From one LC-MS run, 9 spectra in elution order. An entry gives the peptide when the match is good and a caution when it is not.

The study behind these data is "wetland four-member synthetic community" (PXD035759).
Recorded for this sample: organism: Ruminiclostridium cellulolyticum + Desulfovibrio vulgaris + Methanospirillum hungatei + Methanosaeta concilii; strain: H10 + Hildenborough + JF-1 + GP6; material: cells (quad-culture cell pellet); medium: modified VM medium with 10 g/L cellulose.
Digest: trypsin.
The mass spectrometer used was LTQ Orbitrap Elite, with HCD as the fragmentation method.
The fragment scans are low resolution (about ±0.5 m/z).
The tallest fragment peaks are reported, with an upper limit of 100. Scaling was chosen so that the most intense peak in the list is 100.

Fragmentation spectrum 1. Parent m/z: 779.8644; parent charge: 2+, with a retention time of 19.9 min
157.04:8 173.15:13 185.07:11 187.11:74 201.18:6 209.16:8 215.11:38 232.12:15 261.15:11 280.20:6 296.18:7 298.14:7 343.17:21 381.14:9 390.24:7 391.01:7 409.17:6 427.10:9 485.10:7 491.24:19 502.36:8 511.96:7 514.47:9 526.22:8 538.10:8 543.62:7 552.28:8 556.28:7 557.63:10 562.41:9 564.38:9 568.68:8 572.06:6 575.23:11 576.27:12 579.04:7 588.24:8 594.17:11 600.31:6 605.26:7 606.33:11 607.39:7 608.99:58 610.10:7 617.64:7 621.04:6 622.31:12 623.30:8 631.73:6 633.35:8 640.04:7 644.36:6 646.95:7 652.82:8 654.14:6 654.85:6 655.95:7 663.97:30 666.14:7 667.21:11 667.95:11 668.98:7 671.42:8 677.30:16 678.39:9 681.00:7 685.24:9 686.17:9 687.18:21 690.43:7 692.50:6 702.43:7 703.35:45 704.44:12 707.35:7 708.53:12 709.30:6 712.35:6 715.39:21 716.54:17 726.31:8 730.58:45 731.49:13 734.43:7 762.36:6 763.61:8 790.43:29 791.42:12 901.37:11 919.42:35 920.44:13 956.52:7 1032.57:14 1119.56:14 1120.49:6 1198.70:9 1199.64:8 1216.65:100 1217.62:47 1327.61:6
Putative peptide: DVQPSIESPN(deam)TENK - fairly high
Modified residues: deamidation on N10
Precursor mass error: -1.0 ppm
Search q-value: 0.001
Peak labels: 187.11: a2; 215.11: b2; 261.15: y2; 343.17: b3; 390.24: y3; 491.24: y4; 588.24: y5-H2O; 606.33: y5; 608.99: y11++; 622.31: b6-H2O; 663.97: y12-H2O++; 685.24: y6-H2O; 703.35: y6; 704.44: y6 iso1; 790.43: y7; 791.42: y7 iso1; 901.37: y8-H2O; 919.42: y8; 920.44: y8 iso1; 1032.57: y9; 1119.56: y10; 1120.49: y10 iso1; 1216.65: y11; 1217.62: y11 iso1; 1327.61: y12-NH3

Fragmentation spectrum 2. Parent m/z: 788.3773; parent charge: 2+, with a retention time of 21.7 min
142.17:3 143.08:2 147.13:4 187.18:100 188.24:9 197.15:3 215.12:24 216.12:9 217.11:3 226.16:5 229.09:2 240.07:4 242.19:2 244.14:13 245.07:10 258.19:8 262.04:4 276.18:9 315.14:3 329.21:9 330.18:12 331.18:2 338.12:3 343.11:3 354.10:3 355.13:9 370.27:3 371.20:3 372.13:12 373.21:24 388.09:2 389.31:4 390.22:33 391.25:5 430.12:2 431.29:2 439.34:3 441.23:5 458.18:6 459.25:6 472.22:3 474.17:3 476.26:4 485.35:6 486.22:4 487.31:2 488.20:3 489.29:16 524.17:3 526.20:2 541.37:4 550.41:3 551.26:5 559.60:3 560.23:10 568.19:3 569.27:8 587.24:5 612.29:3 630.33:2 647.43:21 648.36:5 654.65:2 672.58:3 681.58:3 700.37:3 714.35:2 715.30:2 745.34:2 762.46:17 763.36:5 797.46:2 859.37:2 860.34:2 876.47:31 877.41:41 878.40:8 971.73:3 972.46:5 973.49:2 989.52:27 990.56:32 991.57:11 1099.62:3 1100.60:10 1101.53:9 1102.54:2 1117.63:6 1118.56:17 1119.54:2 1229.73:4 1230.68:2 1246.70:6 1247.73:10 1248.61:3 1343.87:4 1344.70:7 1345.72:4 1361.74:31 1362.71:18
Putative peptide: TINEQ(deam)LNDSAVNEK - low; or TINEQLN(deam)DSAVNEK - very low; or TIN(deam)EQLNDSAVNEK - very low
Peak labels, taking the likeliest candidate: 147.13: y1; 187.18: a2; 197.15: b2-H2O; 215.12: b2; 258.19: y2-H2O; 276.18: y2; 329.21: b3; 372.13: y3-H2O; 373.21: y3-NH3; 390.22: y3; 391.25: y3 iso1; 441.23: b4-NH3; 458.18: b4; 472.22: y4-NH3; 489.29: y4; 560.23: y5 or y10++; 569.27: b5-H2O; 587.24: b5; 630.33: y6-NH3; 647.43: y6; 648.36: y6 iso1; 700.37: b6; 745.34: y7-NH3; 762.46: y7; 763.36: y7 iso1; 797.46: b7-NH3; 859.37: y8-NH3; 876.47: y8; 972.46: y9-NH3; 973.49: y9-NH3 iso1; 989.52: y9; 1100.60: y10-H2O; 1118.56: y10; 1119.54: y10 iso1; 1247.73: y11; 1248.61: y11 iso1; 1344.70: y12-NH3; 1345.72: y12-NH3 iso1; 1361.74: y12; 1362.71: y12 iso1

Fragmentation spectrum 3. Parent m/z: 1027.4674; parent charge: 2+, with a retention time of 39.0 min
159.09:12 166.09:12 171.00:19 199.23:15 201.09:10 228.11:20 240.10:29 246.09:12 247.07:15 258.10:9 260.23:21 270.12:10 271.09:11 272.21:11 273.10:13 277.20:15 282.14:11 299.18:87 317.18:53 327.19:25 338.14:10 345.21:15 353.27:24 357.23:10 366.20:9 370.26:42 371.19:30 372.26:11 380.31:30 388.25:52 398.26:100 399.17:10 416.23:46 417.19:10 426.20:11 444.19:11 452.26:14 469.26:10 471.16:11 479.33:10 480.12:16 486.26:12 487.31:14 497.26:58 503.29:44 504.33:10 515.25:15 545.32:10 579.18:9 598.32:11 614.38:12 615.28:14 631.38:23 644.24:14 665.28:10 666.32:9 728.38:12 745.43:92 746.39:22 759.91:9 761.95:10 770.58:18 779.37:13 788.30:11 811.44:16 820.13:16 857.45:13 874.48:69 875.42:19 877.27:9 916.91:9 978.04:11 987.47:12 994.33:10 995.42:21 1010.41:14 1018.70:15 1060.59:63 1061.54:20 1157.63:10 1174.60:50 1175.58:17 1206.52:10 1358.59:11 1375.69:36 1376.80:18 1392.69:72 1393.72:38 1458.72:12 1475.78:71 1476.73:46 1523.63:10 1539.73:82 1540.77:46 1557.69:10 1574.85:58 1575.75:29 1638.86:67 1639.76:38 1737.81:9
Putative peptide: ASGTVVM(ox)W(diox)NWENQDQLK - fairly high
Modified residues: oxidation on M7 and dioxidation on W8
Precursor mass error: -0.4 ppm
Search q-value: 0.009
Peak labels: 260.23: y2; 299.18: b4-H2O; 317.18: b4; 370.26: y3-H2O; 388.25: y3; 398.26: b5-H2O; 399.17: b5-H2O iso1; 416.23: b5; 417.19: b5 iso1; 486.26: y4-NH3; 487.31: a6; 497.26: b6-H2O; 503.29: y4; 504.33: y4 iso1; 515.25: b6; 614.38: y5-NH3; 631.38: y5; 728.38: y6-NH3; 745.43: y6; 746.39: y6 iso1; 770.58: y11++; 820.13: y12++; 857.45: y7-NH3; 874.48: y7; 875.42: y7 iso1; 994.33: b9; 1018.70: p-H2O++; 1060.59: y8; 1061.54: y8 iso1; 1174.60: y9; 1175.58: y9 iso1; 1375.69: y10-NH3; 1376.80: y10-NH3 iso1; 1392.69: y10; 1393.72: y10 iso1; 1539.73: y11; 1540.77: y11 iso1; 1638.86: y12; 1639.76: y12 iso1; 1737.81: y13

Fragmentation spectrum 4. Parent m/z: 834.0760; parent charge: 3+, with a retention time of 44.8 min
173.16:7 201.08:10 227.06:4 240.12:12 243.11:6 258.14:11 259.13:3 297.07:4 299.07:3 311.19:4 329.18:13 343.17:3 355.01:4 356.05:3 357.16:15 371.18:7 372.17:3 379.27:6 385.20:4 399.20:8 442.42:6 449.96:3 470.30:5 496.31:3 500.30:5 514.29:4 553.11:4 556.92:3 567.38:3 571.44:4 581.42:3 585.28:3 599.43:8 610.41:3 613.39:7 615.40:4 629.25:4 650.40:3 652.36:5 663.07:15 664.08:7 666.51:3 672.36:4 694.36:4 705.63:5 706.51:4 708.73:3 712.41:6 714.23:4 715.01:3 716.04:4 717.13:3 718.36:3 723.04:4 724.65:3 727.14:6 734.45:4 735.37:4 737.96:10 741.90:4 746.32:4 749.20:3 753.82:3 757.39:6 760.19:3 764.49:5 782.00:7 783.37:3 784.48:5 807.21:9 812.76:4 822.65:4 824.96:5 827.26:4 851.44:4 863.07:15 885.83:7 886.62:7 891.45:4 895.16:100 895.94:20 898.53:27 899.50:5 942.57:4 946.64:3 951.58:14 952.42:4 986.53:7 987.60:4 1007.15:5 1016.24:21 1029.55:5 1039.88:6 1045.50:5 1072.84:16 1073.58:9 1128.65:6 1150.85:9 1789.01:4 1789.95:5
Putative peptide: VTGVIEIPEGTEM(ox)VMPGDHITMK - fairly high; or VTGVIEIPEGTEMVM(ox)PGDHITMK - very low
Modified residues: oxidation on M13
Precursor mass error: +0.1 ppm
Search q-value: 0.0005
Peak labels, taking the likeliest candidate: 173.16: a2; 201.08: b2; 240.12: b3-H2O; 258.14: b3; 329.18: a4; 357.16: b4; 379.27: y3; 470.30: b5; 581.42: b6-H2O; 599.43: b6; 613.39: b12++; 712.41: b7; 782.00: y14++; 783.37: y7-H2O; 895.16: y16++; 898.53: y8; 899.50: y8 iso1; 951.58: y17++; 1016.24: y18++; 1029.55: y9; 1072.84: y19++; 1128.65: y10; 1150.85: y21++

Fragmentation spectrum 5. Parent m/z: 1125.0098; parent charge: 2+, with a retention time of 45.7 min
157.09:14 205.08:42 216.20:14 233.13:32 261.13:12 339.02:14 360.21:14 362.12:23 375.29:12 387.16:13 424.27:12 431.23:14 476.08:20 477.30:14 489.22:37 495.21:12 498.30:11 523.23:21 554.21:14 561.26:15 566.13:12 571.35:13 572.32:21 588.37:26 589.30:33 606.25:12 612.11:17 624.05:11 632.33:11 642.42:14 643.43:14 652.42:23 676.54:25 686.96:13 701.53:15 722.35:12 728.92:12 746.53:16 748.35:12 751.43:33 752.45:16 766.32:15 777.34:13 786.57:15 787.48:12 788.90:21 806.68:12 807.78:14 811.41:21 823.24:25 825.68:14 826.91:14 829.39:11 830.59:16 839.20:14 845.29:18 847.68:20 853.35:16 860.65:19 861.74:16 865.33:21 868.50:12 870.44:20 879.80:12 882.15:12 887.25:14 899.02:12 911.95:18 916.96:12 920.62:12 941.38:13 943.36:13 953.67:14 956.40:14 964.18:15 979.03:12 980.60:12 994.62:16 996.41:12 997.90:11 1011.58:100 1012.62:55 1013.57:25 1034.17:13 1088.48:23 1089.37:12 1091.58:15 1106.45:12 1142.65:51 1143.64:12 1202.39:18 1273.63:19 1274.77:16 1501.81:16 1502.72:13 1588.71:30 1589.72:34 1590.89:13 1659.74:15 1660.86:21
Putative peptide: TMENLASNNMMPYYVENVK via the M+1 peak - high
Modified residues: none
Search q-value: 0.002
Peak labels: 205.08: a2; 233.13: b2; 360.21: y3; 362.12: b3; 476.08: b4; 489.22: y4; 561.26: a5; 571.35: y5-NH3 or b5-H2O; 588.37: y5; 589.30: b5; 632.33: a6; 642.42: b6-H2O; 751.43: y6; 752.45: y6 iso1; 830.59: y14++; 1011.58: y8; 1012.62: y8 iso1; 1088.48: b10-H2O; 1089.37: b10-H2O iso1; 1106.45: b10; 1142.65: y9; 1143.64: y9 iso1; 1273.63: y10; 1274.77: y10 iso1; 1501.81: y12; 1502.72: y12 iso1; 1588.71: y13; 1589.72: y13 iso1; 1659.74: y14

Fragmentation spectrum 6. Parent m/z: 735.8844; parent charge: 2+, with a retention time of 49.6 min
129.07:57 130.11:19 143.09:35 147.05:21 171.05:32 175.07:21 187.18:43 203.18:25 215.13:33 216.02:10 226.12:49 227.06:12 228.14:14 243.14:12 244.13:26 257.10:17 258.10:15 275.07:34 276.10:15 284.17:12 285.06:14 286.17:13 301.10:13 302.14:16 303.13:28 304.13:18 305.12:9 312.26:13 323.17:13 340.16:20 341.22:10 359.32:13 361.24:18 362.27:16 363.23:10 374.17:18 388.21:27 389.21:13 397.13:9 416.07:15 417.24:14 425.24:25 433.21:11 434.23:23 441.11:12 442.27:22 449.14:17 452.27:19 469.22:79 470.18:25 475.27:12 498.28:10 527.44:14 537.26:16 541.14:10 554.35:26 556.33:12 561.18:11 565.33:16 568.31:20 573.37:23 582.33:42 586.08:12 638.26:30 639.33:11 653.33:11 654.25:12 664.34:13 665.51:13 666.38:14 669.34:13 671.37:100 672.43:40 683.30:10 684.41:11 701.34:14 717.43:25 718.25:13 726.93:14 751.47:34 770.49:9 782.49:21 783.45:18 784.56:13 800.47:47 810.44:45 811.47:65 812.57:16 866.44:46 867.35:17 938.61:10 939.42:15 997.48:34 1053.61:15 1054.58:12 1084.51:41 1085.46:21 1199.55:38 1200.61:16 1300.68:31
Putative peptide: TLLNMQVPAGNELA - fairly high
Modified residues: none
Precursor mass error: -0.4 ppm
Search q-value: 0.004
Peak labels: 187.18: a2; 203.18: y2; 215.13: b2; 425.24: b4-NH3; 442.27: b4; 556.33: b5-NH3 or y6-H2O; 573.37: b5; 671.37: y7; 672.43: y7 iso1; 683.30: b6-H2O; 684.41: b6-NH3; 701.34: b6; 726.93: p-H2O++; 770.49: y8; 782.49: b7-H2O; 800.47: b7

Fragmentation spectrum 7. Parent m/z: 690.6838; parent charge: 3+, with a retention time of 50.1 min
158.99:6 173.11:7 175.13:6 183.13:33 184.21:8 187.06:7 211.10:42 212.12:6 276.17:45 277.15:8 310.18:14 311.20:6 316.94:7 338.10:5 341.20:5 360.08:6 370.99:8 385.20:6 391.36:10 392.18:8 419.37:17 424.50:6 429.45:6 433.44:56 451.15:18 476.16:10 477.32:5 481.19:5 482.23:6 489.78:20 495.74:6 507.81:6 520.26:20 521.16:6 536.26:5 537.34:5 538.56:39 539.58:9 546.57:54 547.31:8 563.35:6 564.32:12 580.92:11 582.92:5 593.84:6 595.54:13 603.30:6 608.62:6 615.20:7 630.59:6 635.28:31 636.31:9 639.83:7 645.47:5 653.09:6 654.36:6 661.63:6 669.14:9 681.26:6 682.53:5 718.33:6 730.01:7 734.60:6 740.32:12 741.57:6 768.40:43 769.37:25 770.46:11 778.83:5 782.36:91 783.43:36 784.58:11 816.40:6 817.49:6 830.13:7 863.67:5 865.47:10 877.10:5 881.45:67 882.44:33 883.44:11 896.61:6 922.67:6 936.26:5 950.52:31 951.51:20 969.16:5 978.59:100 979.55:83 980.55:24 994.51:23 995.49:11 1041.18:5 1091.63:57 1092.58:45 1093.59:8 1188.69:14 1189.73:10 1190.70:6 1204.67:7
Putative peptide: FERTYAPLPLVFDEDTR via the M+1 peak - high
Modified residues: none
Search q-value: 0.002
Peak labels: 175.13: y1; 276.17: y2; 391.36: y3; 433.44: b7++; 489.78: b8++; 520.26: y4; 521.16: y4 iso1; 538.56: b9++; 546.57: y9++; 635.28: y5; 636.31: y5 iso1; 768.40: b6 or y13++; 782.36: y6; 783.43: y6 iso1; 865.47: b7; 881.45: y7; 882.44: y7 iso1; 978.59: b8; 994.51: y8; 995.49: y8 iso1; 1091.63: y9; 1092.58: y9 iso1; 1188.69: b10; 1189.73: b10 iso1; 1204.67: y10

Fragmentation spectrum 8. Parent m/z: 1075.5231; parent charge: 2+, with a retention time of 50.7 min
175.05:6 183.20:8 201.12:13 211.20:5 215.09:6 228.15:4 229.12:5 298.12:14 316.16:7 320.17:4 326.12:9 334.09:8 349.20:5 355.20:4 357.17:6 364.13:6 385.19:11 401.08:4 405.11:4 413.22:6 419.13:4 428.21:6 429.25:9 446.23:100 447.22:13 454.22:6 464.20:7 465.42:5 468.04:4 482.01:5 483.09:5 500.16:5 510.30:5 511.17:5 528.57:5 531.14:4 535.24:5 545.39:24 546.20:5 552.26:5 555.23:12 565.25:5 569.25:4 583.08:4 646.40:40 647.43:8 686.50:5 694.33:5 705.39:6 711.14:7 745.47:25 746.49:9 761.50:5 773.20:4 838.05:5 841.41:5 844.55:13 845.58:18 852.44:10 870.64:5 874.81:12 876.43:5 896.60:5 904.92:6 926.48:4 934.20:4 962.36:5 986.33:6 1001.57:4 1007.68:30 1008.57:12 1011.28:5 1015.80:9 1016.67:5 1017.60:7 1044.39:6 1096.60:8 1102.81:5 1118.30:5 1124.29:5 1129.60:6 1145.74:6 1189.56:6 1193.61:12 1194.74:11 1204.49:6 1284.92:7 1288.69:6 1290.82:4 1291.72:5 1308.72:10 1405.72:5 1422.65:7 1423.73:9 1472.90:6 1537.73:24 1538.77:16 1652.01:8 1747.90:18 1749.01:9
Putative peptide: N(deam)LSSPIDNDWYVVTVPSSR - fairly high
Modified residues: deamidation on N1
Precursor mass error: -0.5 ppm
Peak labels: 175.05: y1; 201.12: a2; 211.20: b2-H2O; 229.12: b2; 298.12: b3-H2O; 316.16: b3; 349.20: y3; 385.19: b4-H2O; 428.21: y4-H2O; 429.25: y4-NH3; 446.23: y4; 447.22: y4 iso1; 500.16: b5; 545.39: y5; 546.20: y5 iso1; 646.40: y6; 647.43: y6 iso1; 745.47: y7; 746.49: y7 iso1; 844.55: y8; 874.81: y15++; 1007.68: y9; 1008.57: y9 iso1; 1193.61: y10; 1194.74: y10 iso1; 1288.69: b11-H2O; 1291.72: y11-NH3; 1308.72: y11; 1422.65: y12; 1537.73: y13; 1538.77: y13 iso1; 1747.90: y15; 1749.01: y15 iso1

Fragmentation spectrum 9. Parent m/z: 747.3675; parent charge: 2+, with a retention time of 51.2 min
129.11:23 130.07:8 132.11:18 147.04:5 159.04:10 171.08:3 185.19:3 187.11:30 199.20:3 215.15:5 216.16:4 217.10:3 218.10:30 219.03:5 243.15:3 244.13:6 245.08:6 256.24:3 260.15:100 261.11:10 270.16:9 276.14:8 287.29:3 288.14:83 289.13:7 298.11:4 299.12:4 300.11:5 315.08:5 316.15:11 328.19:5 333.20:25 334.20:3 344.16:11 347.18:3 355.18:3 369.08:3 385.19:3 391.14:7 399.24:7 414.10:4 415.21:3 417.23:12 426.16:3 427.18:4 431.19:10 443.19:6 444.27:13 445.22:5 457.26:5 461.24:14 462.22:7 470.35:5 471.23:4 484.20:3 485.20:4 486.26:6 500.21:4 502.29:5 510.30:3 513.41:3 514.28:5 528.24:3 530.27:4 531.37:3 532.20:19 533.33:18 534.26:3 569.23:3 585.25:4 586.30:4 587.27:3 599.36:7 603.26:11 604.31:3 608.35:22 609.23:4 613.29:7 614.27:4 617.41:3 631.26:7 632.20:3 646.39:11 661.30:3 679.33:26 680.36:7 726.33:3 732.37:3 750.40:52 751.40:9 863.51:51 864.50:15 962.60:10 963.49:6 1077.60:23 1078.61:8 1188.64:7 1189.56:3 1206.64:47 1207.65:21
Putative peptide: TWEDVIAAFQN(deam)AK - fairly high
Modified residues: deamidation on N11
Precursor mass error: +0.4 ppm
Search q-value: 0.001
Peak labels: 129.11: y1-H2O; 159.04: Imm-W; 218.10: y2; 260.15: a2; 270.16: b2-H2O; 288.14: b2; 316.15: y3-NH3; 333.20: y3; 399.24: b3-H2O; 417.23: b3; 444.27: y4-NH3; 445.22: y4-NH3 iso1; 461.24: y4; 514.28: b4-H2O; 532.20: b4; 603.26: a5; 608.35: y5; 609.23: y5 iso1; 613.29: b5-H2O; 631.26: b5; 632.20: b5 iso1; 679.33: y6; 680.36: y6 iso1; 726.33: b6-H2O; 732.37: y7-H2O; 750.40: y7; 751.40: y7 iso1; 863.51: y8; 864.50: y8 iso1; 962.60: y9; 963.49: y9 iso1; 1077.60: y10; 1078.61: y10 iso1; 1188.64: y11-H2O; 1206.64: y11; 1207.65: y11 iso1